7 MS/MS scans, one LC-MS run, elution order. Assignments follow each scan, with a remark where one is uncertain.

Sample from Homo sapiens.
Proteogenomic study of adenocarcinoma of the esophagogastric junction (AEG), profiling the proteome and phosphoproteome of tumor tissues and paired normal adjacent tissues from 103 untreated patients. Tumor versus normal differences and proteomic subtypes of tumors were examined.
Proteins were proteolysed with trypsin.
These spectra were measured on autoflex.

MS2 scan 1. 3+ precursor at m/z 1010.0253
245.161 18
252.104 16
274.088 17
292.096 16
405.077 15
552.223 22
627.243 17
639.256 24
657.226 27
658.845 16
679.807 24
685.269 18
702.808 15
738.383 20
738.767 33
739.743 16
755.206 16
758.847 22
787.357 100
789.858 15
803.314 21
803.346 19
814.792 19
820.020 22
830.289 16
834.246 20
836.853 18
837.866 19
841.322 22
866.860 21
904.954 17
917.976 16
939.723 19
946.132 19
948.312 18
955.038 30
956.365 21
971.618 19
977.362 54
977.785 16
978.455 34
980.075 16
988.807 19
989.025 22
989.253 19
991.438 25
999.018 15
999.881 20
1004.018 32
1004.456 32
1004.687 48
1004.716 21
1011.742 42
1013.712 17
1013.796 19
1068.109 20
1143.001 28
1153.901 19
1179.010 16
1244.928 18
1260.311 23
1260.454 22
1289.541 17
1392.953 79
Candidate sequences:
- HNQGDS(+79.97)DDDVEETHPM(+15.99)DGNDSDYDPK, probability 45%
- HNQGDSDDDVEET(+79.97)HPM(+15.99)DGNDSDYDPK, probability 10%
The site of the modification is ambiguous.
Annotated peaks for the first candidate:
b(5) 552.22
y(12)++ 685.27
b(14)++ 830.29
b(7) 834.25
precursor-H3PO4+++ 977.36
precursor-H2O+++ 1004.02
b(22)-H2O++ 1244.93
b(24)++ 1392.95

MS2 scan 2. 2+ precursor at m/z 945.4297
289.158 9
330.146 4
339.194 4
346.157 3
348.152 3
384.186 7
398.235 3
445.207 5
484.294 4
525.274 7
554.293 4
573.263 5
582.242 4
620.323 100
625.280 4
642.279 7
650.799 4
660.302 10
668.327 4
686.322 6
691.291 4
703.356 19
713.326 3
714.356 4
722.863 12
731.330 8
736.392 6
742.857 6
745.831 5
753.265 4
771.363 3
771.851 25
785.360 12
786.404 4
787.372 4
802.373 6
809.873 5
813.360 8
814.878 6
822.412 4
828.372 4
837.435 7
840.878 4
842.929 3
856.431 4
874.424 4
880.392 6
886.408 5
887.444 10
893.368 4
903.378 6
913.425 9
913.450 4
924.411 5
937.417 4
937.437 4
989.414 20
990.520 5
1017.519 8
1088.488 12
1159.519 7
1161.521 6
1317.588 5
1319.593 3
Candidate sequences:
- LSM(+15.99)PQSAAVSTT(+79.97)PPHNR, probability 60%
- LSM(+15.99)PQSAAVS(+79.97)TTPPHNR, probability 35%
The site of the modification is ambiguous.
Annotated peaks for the first candidate:
y(2) 289.16
b(3)-H2O 330.15
b(3) 348.15
int. PQSA 384.19
b(4) 445.21
int. PQSAAV 554.29
b(5) 573.26
y(5) 620.32
b(6)-H2O 642.28
y(12)-NH3++ 650.80
b(6) 660.30
y(6)-H3PO4 703.36
b(7)-H2O 713.33
y(14)-H3PO4++ 722.86
b(7) 731.33
y(14)++ 771.85
b(8)-NH3 785.36
b(8) 802.37
b(9)-CH4SO 837.44
y(16)-NH3++ 880.39
precursor-CH4SO++ 913.43
y(8) 989.41
y(9)-H3PO4 990.52
y(9) 1088.49
y(10) 1159.52
y(12) 1317.59

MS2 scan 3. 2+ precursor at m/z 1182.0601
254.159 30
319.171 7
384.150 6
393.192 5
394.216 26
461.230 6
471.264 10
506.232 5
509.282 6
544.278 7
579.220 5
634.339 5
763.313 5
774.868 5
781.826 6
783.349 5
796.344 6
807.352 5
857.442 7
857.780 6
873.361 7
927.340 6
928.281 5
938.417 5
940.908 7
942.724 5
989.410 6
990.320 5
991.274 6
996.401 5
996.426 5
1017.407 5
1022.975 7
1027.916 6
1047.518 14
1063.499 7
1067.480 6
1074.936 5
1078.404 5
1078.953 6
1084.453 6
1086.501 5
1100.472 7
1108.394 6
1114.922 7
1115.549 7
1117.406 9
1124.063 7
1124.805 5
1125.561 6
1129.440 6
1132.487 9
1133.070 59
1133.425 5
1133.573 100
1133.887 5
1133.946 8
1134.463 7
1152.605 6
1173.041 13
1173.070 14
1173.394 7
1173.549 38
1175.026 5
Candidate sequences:
- RPAS(+79.97)PSSPEHLPATPAESPAQR, probability 40%
- RPASPSS(+79.97)PEHLPATPAESPAQR, probability 10%
- RPASPS(+79.97)SPEHLPATPAESPAQR, probability 10%
The site of the modification is ambiguous.
Annotated peaks for the first candidate:
b(2) 254.16
b(4)-H3PO4 394.22
y(4) 471.26
b(7) 763.31
b(18)-NH3++ 938.42
b(9) 989.41
b(21)-NH3++ 1086.50
precursor-H3PO4++ 1133.07
precursor-H3PO4++ iso1 1133.57
precursor-H2O++ 1173.04
precursor-NH3++ 1173.55

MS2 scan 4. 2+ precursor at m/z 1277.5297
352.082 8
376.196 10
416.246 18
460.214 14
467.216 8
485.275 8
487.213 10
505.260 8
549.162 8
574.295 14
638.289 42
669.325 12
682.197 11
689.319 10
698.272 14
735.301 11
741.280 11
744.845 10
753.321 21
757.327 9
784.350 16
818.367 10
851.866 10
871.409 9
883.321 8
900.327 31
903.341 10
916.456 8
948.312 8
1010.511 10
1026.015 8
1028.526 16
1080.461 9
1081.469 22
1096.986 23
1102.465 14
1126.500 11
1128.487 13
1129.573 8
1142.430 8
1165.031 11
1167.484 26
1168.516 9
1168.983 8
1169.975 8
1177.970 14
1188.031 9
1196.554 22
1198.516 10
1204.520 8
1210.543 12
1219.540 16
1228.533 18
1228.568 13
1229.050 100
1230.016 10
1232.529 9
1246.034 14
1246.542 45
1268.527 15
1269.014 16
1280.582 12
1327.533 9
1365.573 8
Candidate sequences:
- SLSKS(+79.97)DSDLLTC(+57.02)SPTEDATM(+15.99)GSR, probability 65%
- SLS(+79.97)KSDSDLLTC(+57.02)SPTEDATM(+15.99)GSR, probability 20%
- SLSKSDS(+79.97)DLLTC(+57.02)SPTEDATM(+15.99)GSR, probability 5%
The site of the modification is ambiguous.
Annotated peaks for the first candidate:
b(4) 416.25
b(5)-H3PO4 485.28
y(6)-CH4SO 574.30
y(6) 638.29
y(7)-CH4SO 689.32
b(6) 698.27
y(7)-H2O 735.30
y(7) 753.32
b(8)-NH3 883.32
b(8) 900.33
b(10)-H3PO4 1028.53
y(10) 1080.46
b(10) 1126.50
y(21)-H3PO4++ 1128.49
b(11)-H3PO4 1129.57
y(11) 1167.48
y(21)-NH3++ 1168.98
b(11)-NH3 1210.54
precursor-H3PO4++ 1228.53
precursor-H2O++ 1268.53
precursor-NH3++ 1269.01
y(12) 1327.53

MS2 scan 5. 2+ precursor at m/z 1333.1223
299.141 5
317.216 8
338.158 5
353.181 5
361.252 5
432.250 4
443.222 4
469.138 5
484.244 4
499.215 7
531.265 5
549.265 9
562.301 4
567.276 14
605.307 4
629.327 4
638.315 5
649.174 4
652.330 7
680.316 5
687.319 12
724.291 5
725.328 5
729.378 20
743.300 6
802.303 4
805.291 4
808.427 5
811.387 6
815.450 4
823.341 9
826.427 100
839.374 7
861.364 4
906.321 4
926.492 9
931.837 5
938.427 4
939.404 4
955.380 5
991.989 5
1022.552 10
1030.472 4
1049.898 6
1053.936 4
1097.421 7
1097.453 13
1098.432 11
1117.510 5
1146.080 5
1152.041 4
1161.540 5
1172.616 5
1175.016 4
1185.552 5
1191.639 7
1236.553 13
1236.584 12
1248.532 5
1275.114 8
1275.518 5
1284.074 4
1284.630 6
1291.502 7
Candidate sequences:
- TPTPSTPGDTQPNT(+79.97)PAPVPPAEDGIK, probability 65%
- TPTPSTPGDT(+79.97)QPNTPAPVPPAEDGIK, probability 10%
- T(+79.97)PTPSTPGDTQPNTPAPVPPAEDGIK, probability 5%
- TPTPST(+79.97)PGDTQPNTPAPVPPAEDGIK, probability 5%
The site of the modification is ambiguous.
Annotated peaks for the first candidate:
y(3) 317.22
y(4) 432.25
b(5) 484.24
int. PGDTQ 499.22
b(6)-H2O 567.28
y(7) 729.38
y(8)-H2O 808.43
y(8) 826.43
y(20)-H3PO4++ 991.99
y(10) 1022.55
y(12)-H2O 1172.62
y(23)-NH3++ 1175.02

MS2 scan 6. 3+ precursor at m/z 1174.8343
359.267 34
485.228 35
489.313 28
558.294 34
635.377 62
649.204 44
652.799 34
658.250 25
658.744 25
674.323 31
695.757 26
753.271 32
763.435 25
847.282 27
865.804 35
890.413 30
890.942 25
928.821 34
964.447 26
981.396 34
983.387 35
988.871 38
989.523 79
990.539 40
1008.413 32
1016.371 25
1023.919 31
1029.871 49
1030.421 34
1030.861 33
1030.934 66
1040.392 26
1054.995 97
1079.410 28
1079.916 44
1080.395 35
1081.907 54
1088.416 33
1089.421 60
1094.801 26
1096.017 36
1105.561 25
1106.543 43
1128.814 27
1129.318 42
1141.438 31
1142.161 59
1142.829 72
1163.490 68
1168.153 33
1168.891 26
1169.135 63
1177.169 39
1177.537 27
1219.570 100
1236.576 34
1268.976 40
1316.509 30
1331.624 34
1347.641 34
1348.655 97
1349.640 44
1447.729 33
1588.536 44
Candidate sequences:
- RC(+57.02)S(+79.97)VTS(+79.97)M(+15.99)ESTVSSGTQTTVQDDPEQFEVIK, probability 30%
- RC(+57.02)S(+79.97)VTSM(+15.99)ES(+79.97)TVSSGTQTTVQDDPEQFEVIK, probability 20%
- RC(+57.02)S(+79.97)VT(+79.97)SM(+15.99)ESTVSSGTQTTVQDDPEQFEVIK, probability 15%
- RC(+57.02)S(+79.97)VTSM(+15.99)EST(+79.97)VSSGTQTTVQDDPEQFEVIK, probability 5%
The site of the modification is ambiguous.
Annotated peaks for the first candidate:
y(3) 359.27
b(4)-H3PO4 485.23
y(5) 635.38
b(10)-H2O++ 649.20
b(11)-H3PO4++ 658.74
y(11)++ 674.32
b(6)-H3PO4 753.27
y(6) 763.44
b(16)-H2O++ 928.82
y(8) 989.52
b(18)-H2O++ 1029.87
y(19)++ 1055.00
b(19)-H2O++ 1079.41
b(19)-NH3++ 1079.92
b(19)++ 1088.42
y(20)-NH3++ 1096.02
precursor-H3PO4+++ 1142.16
precursor-NH3+++ 1169.14
y(10) 1219.57
b(11)-H3PO4 1316.51
y(11) 1347.64
b(13) 1588.54

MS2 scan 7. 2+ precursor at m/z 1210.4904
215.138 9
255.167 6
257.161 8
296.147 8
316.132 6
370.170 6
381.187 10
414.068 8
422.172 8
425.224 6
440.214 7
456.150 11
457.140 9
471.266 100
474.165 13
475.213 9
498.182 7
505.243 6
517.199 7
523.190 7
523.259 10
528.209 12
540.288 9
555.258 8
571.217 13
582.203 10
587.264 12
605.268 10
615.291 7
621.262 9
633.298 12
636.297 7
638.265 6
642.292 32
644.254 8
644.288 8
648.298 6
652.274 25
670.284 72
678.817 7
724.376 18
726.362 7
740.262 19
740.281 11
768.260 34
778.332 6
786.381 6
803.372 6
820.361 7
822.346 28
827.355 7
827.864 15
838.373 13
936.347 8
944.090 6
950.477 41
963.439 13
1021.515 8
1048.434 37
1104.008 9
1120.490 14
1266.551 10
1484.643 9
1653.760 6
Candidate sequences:
- SAMDS(+79.97)PVPASMFAPEPSS(+79.97)PGAAR, probability 50%
- S(+79.97)AMDSPVPASMFAPEPSS(+79.97)PGAAR, probability 45%
The site of the modification is ambiguous.
Annotated peaks for the first candidate:
y(5) 471.27
b(5)-H3PO4 474.17
y(6)-H3PO4 540.29
b(6)-H3PO4 571.22
y(6) 638.27
b(7)-H3PO4 670.28
y(8)-H3PO4 724.38
a(7) 740.26
b(7) 768.26
y(15)++ 778.33
y(8) 822.35
b(9)-H3PO4 838.37
b(9) 936.35
y(10)-H3PO4 950.48
y(11)-H3PO4 1021.52
y(10) 1048.43
y(12) 1266.55
y(14) 1484.64